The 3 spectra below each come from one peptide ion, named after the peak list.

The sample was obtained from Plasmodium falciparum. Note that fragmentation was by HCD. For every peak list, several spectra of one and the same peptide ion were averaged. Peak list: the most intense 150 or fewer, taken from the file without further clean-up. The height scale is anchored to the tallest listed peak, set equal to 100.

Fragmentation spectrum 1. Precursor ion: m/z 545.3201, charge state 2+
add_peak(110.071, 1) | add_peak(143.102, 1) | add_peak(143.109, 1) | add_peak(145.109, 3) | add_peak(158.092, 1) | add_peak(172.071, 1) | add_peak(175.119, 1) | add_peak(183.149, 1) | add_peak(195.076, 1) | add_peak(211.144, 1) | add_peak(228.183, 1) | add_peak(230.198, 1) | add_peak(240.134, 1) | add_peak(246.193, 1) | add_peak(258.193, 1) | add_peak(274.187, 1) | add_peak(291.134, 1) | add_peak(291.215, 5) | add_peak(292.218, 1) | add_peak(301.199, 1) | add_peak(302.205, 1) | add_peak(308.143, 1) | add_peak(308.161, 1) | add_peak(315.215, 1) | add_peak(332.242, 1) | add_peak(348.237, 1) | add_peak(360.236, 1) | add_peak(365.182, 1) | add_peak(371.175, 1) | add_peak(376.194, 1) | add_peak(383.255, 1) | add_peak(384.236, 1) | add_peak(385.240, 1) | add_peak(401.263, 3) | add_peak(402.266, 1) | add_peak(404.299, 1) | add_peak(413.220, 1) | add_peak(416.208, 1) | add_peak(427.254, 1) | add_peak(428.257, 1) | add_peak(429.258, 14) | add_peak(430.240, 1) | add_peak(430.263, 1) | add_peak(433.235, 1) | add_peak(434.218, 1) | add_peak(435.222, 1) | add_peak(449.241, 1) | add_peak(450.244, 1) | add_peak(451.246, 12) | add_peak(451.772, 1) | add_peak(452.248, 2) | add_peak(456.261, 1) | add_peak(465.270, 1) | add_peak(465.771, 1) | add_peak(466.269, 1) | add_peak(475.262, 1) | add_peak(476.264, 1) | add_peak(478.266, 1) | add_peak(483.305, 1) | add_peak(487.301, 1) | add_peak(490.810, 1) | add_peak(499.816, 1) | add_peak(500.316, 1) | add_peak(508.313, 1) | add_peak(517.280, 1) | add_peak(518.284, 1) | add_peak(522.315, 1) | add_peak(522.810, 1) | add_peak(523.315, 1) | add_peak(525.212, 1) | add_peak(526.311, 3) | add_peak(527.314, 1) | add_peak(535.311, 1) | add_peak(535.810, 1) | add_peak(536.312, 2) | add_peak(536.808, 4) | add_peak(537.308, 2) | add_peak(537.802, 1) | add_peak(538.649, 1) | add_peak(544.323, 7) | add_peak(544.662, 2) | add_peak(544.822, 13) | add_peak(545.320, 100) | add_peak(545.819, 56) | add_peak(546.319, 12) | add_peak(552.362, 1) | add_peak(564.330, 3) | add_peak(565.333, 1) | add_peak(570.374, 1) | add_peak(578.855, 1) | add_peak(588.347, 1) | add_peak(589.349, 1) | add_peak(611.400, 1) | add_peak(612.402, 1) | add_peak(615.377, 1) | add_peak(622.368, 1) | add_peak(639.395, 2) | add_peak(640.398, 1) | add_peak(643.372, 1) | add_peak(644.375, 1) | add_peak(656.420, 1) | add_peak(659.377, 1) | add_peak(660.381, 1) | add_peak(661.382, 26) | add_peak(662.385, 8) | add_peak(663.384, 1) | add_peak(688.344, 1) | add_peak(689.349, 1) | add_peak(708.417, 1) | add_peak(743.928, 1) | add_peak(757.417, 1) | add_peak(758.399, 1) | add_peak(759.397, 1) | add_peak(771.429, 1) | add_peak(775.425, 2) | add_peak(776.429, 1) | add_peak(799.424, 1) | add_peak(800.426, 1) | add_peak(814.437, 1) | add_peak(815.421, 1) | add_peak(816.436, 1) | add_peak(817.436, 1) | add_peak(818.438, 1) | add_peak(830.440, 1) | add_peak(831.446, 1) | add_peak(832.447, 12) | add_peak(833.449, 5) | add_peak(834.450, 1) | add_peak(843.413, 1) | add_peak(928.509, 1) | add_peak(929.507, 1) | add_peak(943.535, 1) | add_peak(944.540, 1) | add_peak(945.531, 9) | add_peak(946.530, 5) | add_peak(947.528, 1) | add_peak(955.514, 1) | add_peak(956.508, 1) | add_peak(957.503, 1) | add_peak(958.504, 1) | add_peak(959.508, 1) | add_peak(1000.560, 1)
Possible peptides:
#1 [iTRAQ4plex]-IGNPLC[Carbamidomethyl]K[iTRAQ4plex] (high, 99%)
Fragment annotation:
145.109 whole tag
172.071 int(GN)
183.149 int(PL-CO)
211.144 int(PL)
230.198 a1
258.193 b1
274.187 y1-NH3
291.215 y1
292.218 y1 M+1
315.215 b2
371.175 int(PLC[Carbamidomethyl])
401.263 a3
402.266 a3 M+1
429.258 b3
430.263 b3 M+1
433.235 y2-H2O
434.218 y2-NH3
435.222 y2-NH3 M+1
451.246 y2
452.248 y2 M+1
526.311 b4
527.314 b4 M+1
536.312 parent-H2O^2+
536.808 parent-NH3^2+
537.308 parent-NH3^2+ M+1
537.802 parent-NH3^2+ M+2
545.320 parent^2+
545.819 parent^2+ M+1
546.319 y3-H2O
564.330 y3
565.333 y3 M+1
611.400 a5
612.402 a5 M+1
622.368 b5-NH3
639.395 b5
640.398 b5 M+1
643.372 y4-H2O
644.375 y4-H2O M+1
661.382 y4
662.385 y4 M+1
663.384 y4 M+2
758.399 y5-NH3
759.397 y5-NH3 M+1
771.429 a6
775.425 y5
776.429 y5 M+1
799.424 b6
800.426 b6 M+1
815.421 y6-NH3
816.436 y6-NH3 M+1
832.447 y6
833.449 y6 M+1
834.450 y6 M+2

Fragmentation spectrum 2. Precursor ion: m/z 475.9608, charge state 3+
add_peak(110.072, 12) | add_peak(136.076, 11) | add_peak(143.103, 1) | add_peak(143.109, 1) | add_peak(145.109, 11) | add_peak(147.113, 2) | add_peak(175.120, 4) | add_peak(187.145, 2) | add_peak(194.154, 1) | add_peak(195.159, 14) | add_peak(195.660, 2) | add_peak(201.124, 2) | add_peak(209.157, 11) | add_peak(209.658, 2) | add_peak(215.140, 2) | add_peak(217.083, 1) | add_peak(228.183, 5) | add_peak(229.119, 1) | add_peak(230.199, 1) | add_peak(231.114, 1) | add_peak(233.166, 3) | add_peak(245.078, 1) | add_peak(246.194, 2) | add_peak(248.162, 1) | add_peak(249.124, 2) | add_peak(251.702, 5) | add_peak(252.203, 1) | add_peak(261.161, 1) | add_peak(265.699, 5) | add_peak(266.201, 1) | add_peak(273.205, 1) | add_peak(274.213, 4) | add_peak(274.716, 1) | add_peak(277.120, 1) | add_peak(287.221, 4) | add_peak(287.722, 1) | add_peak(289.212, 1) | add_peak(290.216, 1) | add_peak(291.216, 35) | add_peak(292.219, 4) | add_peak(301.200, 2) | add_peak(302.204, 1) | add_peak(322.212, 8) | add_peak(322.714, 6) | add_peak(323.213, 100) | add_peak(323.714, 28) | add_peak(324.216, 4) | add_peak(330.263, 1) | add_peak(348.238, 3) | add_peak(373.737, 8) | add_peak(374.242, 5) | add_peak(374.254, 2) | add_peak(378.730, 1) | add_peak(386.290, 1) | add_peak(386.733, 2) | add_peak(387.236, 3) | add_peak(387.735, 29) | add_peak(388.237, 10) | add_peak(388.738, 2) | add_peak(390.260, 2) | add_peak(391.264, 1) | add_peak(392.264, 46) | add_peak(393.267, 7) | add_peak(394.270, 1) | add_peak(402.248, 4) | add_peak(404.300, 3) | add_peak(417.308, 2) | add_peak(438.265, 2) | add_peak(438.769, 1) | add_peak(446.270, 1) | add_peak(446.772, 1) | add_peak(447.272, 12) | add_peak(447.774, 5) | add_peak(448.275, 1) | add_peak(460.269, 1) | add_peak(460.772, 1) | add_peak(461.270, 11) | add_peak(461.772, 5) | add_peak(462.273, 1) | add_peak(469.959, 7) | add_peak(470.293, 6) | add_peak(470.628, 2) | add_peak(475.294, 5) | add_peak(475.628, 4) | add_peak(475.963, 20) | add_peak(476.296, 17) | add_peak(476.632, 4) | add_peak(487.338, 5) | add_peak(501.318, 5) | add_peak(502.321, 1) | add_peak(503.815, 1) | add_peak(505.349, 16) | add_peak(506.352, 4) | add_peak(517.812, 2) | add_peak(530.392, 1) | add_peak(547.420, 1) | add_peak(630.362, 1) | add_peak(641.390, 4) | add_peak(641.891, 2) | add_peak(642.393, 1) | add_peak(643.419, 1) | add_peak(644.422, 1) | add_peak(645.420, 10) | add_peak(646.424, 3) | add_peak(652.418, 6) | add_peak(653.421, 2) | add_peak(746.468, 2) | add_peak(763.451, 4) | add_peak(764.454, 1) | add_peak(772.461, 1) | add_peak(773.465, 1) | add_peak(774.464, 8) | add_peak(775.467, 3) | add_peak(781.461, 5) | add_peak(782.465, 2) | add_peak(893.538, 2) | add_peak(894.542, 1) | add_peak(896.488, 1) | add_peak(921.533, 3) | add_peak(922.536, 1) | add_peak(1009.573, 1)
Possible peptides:
#1 [iTRAQ4plex]-K[iTRAQ4plex]LDEFLTK[iTRAQ4plex] (high, 99%)
Fragment annotation:
145.109 whole tag
187.145 int(LT-CO)
201.124 int(LD-CO)
209.157 b1^2+
209.658 b1^2+ M+1
215.140 int(LT)
217.083 int(DE-CO)
229.119 int(LD)
245.078 int(DE)
249.124 int(EF-CO)
261.161 y5^3+
265.699 b2^2+
266.201 b2^2+ M+1
273.205 y1-H2O
277.120 int(EF)
291.216 y1
292.219 y1 M+1
323.213 b3^2+
323.714 b3^2+ M+1
324.216 b3^2+ M+2
374.254 y2-H2O
378.730 b4-H2O^2+
387.735 b4^2+
388.237 b4^2+ M+1
388.738 b4^2+ M+2
392.264 y2
393.267 y2 M+1
394.270 y2 M+2
417.308 b1
461.270 b5^2+
461.772 b5^2+ M+1
462.273 b5^2+ M+2
469.959 parent-H2O^3+
470.293 parent-H2O^3+ M+1
470.628 parent-H2O^3+ M+2
475.963 parent^3+
476.296 parent^3+ M+1
476.632 parent^3+ M+2
487.338 y3-H2O
505.349 y3
506.352 y3 M+1
517.812 b6^2+
530.392 b2
645.420 b3
646.424 b3 M+1
652.418 y4
653.421 y4 M+1
746.468 a4
763.451 y5-H2O
764.454 y5-H2O M+1
774.464 b4
775.467 b4 M+1
781.461 y5
782.465 y5 M+1
893.538 a5
894.542 a5 M+1
896.488 y6
921.533 b5
922.536 b5 M+1
1009.573 y7

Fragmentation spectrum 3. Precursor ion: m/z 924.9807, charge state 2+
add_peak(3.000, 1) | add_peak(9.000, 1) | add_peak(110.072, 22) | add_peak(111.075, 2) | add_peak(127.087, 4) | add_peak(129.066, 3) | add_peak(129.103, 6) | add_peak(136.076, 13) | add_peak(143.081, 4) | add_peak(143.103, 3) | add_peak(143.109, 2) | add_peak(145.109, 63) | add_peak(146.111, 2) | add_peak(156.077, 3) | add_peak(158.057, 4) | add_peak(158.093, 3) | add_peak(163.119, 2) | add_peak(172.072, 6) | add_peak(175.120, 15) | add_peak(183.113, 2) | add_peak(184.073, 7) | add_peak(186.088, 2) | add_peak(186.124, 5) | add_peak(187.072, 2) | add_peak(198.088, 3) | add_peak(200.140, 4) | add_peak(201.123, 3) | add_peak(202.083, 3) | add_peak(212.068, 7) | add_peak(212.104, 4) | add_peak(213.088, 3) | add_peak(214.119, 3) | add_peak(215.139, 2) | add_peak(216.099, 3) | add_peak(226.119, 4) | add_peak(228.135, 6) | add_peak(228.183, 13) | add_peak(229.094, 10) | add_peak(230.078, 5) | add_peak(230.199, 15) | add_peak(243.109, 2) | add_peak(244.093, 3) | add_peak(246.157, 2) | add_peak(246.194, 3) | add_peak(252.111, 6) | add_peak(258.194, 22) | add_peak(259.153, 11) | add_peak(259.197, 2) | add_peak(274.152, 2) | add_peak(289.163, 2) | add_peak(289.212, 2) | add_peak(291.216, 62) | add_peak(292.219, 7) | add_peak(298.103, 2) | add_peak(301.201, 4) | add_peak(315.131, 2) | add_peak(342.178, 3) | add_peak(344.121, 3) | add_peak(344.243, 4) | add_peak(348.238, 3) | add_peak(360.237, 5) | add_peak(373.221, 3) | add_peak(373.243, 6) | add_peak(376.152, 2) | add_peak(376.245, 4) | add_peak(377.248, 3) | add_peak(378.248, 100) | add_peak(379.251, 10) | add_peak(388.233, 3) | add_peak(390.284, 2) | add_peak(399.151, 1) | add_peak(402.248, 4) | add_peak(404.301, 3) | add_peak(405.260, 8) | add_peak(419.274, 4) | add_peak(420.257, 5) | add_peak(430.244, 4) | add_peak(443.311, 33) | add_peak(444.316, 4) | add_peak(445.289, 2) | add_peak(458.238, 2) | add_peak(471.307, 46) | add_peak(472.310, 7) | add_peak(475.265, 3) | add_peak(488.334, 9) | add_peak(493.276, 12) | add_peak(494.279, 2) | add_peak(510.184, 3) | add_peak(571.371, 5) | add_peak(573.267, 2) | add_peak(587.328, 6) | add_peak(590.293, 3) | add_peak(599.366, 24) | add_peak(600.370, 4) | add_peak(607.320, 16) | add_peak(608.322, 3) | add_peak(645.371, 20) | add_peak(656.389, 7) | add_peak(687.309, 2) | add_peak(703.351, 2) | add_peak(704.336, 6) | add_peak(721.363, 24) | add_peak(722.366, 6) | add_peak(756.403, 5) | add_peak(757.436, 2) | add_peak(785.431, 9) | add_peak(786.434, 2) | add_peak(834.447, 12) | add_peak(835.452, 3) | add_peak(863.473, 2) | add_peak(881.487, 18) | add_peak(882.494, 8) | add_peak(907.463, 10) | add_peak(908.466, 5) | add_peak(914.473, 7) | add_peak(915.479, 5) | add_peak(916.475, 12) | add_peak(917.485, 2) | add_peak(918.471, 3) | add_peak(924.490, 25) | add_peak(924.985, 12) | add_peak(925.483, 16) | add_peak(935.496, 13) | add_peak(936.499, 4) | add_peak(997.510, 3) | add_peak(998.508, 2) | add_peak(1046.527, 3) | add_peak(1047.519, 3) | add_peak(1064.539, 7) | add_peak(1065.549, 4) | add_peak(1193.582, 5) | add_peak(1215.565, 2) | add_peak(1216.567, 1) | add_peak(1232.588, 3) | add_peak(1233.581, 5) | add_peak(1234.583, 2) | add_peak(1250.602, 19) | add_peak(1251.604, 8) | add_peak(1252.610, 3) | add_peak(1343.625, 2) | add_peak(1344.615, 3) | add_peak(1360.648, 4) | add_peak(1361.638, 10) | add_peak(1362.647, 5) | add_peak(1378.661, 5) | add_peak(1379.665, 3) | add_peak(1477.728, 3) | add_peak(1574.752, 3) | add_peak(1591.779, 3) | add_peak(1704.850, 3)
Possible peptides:
#1 [iTRAQ4plex]-INVQGEETLNNDSK[iTRAQ4plex] (high, 99%)
Fragment annotation:
145.109 whole tag
146.111 whole tag M+1
158.093 int(QG-CO)
186.088 int(QG)
186.124 int(NV-CO)
187.072 int(GE)
200.140 int(VQ-CO)
202.083 int(ND-CO)
214.119 int(NV)
215.139 int(TL)
228.135 int(VQ)
229.094 int(NN)
230.078 int(ND)
230.199 a1
258.194 b1
259.197 b1 M+1
291.216 y1
292.219 y1 M+1
315.131 int(QGE)
342.178 int(NVQ)
344.121 int(NND)
344.243 a2
360.237 y2-H2O
378.248 y2
379.251 y2 M+1
443.311 a3
444.316 a3 M+1
471.307 b3
472.310 b3 M+1
475.265 y3-H2O
493.276 y3
494.279 y3 M+1
571.371 a4
590.293 y4-NH3
599.366 b4
600.370 b4 M+1
607.320 y4
608.322 y4 M+1
656.389 b5
703.351 y5-H2O
704.336 y5-NH3
721.363 y5
722.366 y5 M+1
757.436 a6
785.431 b6
786.434 b6 M+1
834.447 y6
835.452 y6 M+1
914.473 b7
915.479 b7 M+1
916.475 parent-NH3^2+
918.471 y7-NH3
924.985 parent^2+
925.483 parent^2+ M+1
935.496 y7
936.499 y7 M+1
997.510 b8-H2O
998.508 b8-H2O M+1
1046.527 y8-H2O
1047.519 y8-H2O M+1
1064.539 y8
1065.549 y8 M+1
1193.582 y9
1232.588 y10-H2O
1233.581 y10-NH3
1234.583 y10-NH3 M+1
1250.602 y10
1251.604 y10 M+1
1252.610 y10 M+2
1360.648 y11-H2O
1361.638 y11-NH3
1362.647 y11-NH3 M+1
1378.661 y11
1379.665 y11 M+1
1477.728 y12
1574.752 y13-NH3
1591.779 y13